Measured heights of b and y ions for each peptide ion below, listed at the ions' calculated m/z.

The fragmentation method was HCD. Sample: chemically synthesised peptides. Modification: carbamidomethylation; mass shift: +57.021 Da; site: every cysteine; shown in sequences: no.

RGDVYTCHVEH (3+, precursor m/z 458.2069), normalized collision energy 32
156.077 | 66 y1
285.119 | 14 y2
329.157 | 94 b3
341.142 | 16 y5^2
384.188 | 24 y3
428.225 | 100 b4
495.217 | 17 b8^2
521.247 | 28 y4
591.289 | 38 b5
681.277 | 20 y5
692.336 | 14 b6
782.325 | 18 y6
852.367 | 32 b7

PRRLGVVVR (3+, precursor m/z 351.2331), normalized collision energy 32
175.119 | 100 y1
205.635 | 10 b3^2
254.161 | 9 b2
274.187 | 19 y2
290.688 | 4 b5^2
340.222 | 10 b6^2
373.256 | 38 y3
389.756 | 17 b7^2
399.769 | 4 y7^2
439.290 | 7 b8^2
472.324 | 9 y4
523.346 | 3 b4
529.346 | 24 y5
642.430 | 16 y6
679.436 | 2 b6

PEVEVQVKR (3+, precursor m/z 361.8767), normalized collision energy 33
175.119 | 100 y1
227.103 | 48 b2
303.214 | 31 y2
315.208 | 12 y5^2
326.171 | 27 b3
402.282 | 53 y3
455.214 | 32 b4
530.341 | 45 y4
629.409 | 41 y5
758.452 | 50 y6

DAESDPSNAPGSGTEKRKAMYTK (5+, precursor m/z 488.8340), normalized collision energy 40
147.113 | 72 y1
187.071 | 85 b2
248.160 | 48 y2
316.114 | 38 b3
403.146 | 12 b4
411.224 | 18 y3
438.240 | 8 y11^3
449.252 | 7 y7^2
467.250 | 7 y12^3
486.257 | 8 y13^3
513.300 | 18 y8^2
518.173 | 30 b5
518.608 | 58 y14^3
542.264 | 10 y4
628.345 | 10 y10^2
656.856 | 18 y11^2
700.372 | 30 y12^2
728.882 | 100 y13^2
741.396 | 5 y6
777.409 | 53 y14^2
816.301 | 5 b8
897.497 | 8 y7

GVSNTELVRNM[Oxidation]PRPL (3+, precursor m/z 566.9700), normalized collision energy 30
132.102 | 2 y1
157.097 | 18 b2
229.155 | 3 y2
244.129 | 3 b3
450.248 | 4 y7^2
459.220 | 1 b5
482.309 | 2 y4
499.782 | 6 y8^2
556.324 | 13 y9^2
620.845 | 17 y10^2
629.344 | 1 y5
657.827 | 1 b12^2
671.369 | 26 y11^2
728.390 | 15 y12^2
771.906 | 100 y13^2